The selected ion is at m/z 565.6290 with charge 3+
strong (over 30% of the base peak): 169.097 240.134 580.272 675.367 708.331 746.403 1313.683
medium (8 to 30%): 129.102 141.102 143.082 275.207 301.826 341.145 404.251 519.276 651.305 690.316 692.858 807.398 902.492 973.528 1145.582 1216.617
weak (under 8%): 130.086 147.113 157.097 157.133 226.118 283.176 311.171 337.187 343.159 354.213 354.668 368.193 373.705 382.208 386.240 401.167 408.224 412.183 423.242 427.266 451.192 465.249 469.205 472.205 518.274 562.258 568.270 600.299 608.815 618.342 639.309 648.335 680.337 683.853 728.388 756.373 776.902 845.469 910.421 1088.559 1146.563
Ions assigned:
147.113 y1+
275.207 y2+
404.251 y3+
519.276 y4+
618.342 y5+
675.367 y6+
746.403 y7+
373.705 y7++
845.469 y8+
423.242 y8++
902.492 y9+
973.528 y10+
1088.559 y11+
1145.582 y12+
1216.617 y13+
608.815 y13++
1313.683 y14+
692.858 y15++
776.902 y17++
143.082 b2+
240.134 b3+
311.171 b4+
382.208 b5+
129.102 y1-H2O+
130.086 y1-NH3+
386.240 y3-H2O+
600.299 y13-NH3++
648.335 y14-H2O++
683.853 y15-H2O++
283.176 a4+
354.213 a5+
141.102 internal AP-CO
157.097 internal GV
169.097 internal AP
226.118 internal PAG
337.187 internal PAAP
341.145 internal PAGD
343.159 internal DAGV
401.167 internal GVDE
408.224 internal PAAPA
412.183 internal PAGDA
465.249 internal PAAPAG
469.205 internal PAGDAG
Sequence: AAPAAPAGDAGVAGVDEKK
Probability: 99%
Other candidates: none close
Formula: C72H119N21O26
Monoisotopic mass: 1693.8635 Da
Cleavages seen: 17 of 18
Protein's organism: Sordaria macrospora

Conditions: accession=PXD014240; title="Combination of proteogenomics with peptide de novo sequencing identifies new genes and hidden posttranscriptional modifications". The sample was taken from Sordaria macrospora. Sample conditions: strain: R19027 (wild type); genotype: wild type; genome: PRJNA391581; material: mycelium; time: 7 days; medium: BMM liquid medium; method: trypsin digestion, pH 8. The digest was prepared with trypsin.